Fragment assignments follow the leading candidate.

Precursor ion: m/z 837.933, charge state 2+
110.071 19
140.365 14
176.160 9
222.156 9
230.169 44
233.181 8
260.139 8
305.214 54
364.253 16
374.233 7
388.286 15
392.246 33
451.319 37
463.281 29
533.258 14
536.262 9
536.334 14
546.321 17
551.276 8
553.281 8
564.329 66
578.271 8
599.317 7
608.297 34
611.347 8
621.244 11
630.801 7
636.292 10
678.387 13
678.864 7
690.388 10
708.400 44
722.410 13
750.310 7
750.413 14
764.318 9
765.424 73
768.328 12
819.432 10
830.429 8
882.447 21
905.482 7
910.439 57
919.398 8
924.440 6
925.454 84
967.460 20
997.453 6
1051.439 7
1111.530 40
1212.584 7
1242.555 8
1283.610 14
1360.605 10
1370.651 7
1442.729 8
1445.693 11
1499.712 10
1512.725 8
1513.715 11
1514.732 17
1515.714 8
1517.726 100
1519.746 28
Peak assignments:
m/z 305.21: cleaved tag
m/z 364.25: a1+
m/z 392.25: b1+
m/z 451.32: y1+
m/z 463.28: b2+
m/z 536.33: a3+
m/z 546.32: b3-H2O+
m/z 564.33: b3+
m/z 611.35: y2+
m/z 690.39: y3-H2O+
m/z 708.40: y3+
m/z 722.41: a4+
m/z 750.41: b4+
m/z 765.42: y4+
m/z 882.45: a5+
m/z 910.44: b5+
m/z 925.45: y5+
m/z 967.46: b6+
m/z 1111.53: y6+
m/z 1212.58: y7+
m/z 1283.61: y8+
Candidates: {"[TMTpro]-SATWC[Carbamidomethyl]GPC[Carbamidomethyl]K[TMTpro]": "99%"}
Mods: a TMTpro tag on the N-terminus, carbamidomethylation on C5, carbamidomethylation on C8 and a TMTpro tag on K9; Molecular formula: C60[13C]14H117N15[15N]4O20S2; Monoisotopic mass: 1673.8515 Da; Backbone bonds with an ion: 8 of 8; Protein match: Thioredoxin (TXN, P10599); Position in protein: 28-36; Taxon: Homo sapiens; Measured neutral mass: 1673.851 Da; Specificity: one end was not made by the enzyme; Stretches of unproven order: none

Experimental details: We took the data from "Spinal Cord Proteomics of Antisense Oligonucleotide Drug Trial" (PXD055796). Organism: Homo sapiens. Sample conditions: run type: fraction series; material: spinal cord tissue; extract: high-pH reversed-phase peptide fraction; fraction: 06. Digestion: trypsin. Acquired on Orbitrap Astral with HCD.